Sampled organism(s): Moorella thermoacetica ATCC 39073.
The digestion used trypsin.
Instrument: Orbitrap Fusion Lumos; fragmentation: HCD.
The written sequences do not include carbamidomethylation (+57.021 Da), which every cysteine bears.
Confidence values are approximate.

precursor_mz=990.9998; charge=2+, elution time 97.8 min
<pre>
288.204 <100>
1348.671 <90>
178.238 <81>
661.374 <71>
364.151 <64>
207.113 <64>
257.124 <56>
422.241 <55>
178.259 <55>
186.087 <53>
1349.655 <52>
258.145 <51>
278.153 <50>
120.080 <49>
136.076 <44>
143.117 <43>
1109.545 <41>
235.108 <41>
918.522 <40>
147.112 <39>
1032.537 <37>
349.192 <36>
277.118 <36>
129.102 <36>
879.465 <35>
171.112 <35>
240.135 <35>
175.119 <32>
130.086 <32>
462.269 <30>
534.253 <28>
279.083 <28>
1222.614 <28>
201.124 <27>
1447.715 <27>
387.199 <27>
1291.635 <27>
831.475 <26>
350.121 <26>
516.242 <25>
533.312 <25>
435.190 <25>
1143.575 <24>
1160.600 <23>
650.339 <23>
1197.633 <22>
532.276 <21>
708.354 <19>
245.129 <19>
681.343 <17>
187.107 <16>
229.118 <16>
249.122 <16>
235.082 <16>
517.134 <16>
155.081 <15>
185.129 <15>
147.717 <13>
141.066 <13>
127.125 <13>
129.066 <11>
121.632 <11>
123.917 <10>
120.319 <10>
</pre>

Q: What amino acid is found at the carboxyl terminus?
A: K = lysine.

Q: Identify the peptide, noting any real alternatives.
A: {"AVSFEVGMQNSGLGAALAMK": "99%"}

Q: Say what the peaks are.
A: Imm-F at 120.080, int GA at 129.066, y1-H2O at 129.102, y1-NH3 at 130.086, a2 at 143.117, y1 at 147.112, b2 at 171.112, int AL at 185.129, int VS at 187.107, int EV-CO at 201.124, int SF-CO at 207.113, int EV at 229.118, int SF at 235.108, b3-H2O at 240.135, int FE-CO at 249.122, b3 at 258.145, int FE at 277.118, y2 at 278.153, y3 at 349.192, int SFE at 364.151, b4-H2O at 387.199, y4 at 462.269, b5-H2O at 516.242, y5 at 533.312, b5 at 534.253, y7 at 661.374, y9 at 831.475, y10 at 918.522, y11 at 1032.537, y12-NH3 at 1143.575, y12 at 1160.600, y13 at 1291.635, y14 at 1348.671, y15 at 1447.715

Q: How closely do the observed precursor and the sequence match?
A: Calculated m/z: 990.9977; error: +2.1 ppm.

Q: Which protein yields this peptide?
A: Bile acid:sodium symporter (Moth_0574, Q2RKY5), residues 260 to 279; number of other genes with the same peptide: 3.

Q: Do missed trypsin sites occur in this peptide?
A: No site was missed.